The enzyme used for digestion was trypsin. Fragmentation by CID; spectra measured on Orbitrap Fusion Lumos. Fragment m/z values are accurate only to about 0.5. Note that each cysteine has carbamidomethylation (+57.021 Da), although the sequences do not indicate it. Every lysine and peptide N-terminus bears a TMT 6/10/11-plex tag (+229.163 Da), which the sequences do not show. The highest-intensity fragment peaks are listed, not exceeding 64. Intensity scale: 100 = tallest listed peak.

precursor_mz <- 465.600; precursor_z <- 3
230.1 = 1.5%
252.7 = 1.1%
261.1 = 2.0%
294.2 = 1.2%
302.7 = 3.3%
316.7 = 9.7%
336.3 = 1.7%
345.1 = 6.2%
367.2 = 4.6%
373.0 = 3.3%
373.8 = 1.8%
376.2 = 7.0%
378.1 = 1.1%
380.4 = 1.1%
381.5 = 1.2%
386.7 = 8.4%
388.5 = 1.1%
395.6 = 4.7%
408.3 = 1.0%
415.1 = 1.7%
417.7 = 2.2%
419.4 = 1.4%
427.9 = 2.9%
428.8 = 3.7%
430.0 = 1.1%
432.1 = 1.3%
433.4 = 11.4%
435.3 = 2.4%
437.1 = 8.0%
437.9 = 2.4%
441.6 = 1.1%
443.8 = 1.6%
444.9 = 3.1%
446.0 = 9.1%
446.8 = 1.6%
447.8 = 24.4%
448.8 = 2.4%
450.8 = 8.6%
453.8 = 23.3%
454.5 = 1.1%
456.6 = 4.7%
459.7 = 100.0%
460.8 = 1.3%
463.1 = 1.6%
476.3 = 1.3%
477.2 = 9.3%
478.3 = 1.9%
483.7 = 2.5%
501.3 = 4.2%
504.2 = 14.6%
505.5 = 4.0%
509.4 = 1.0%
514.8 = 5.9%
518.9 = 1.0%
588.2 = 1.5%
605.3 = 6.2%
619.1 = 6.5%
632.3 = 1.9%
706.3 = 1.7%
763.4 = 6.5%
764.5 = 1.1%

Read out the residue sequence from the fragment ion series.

The precursor's neutral mass is 1393.778 Da, given m/z 465.600 and charge 3+.

y-ion series, C-terminus onward, starting at 19.018 (water plus a proton):
y1 376.2: +357.2 = K(+229.16)
y2 477.2: +101.0 = T
y3 605.3: +128.1 = Q
y5 763.4: +158.1 = a gap (could be A + S, or G + T, in either order)
MH+ - last y ion: 631.4 = an unresolved gap

b ions, from the N-terminus, starting at a proton (1.007):
b1 367.2: +366.2 = H with the terminal +229.16
b2 504.2: +137.0 = H

Joining the ladders at b 504.2 and y 763.4: 128.2 = Q

Together the steps give HHQ[158.1]QTK, with each open stretch written as its mass.

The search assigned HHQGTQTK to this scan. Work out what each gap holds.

158.1 Da is GT, whose residues add up to 158.069.
Total: 1393.783 Da calculated, 1393.778 Da from the precursor.

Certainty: very strong
Fragment annotation:
316.7  b3^2
367.2  b1
376.2  y1
386.7  b5-18^2
446.0  y6^2
450.8  b6-18^2
477.2  y2
478.3  y2 13C
504.2  b2
514.8  y7^2
605.3  y3
763.4  y5
764.5  y5 13C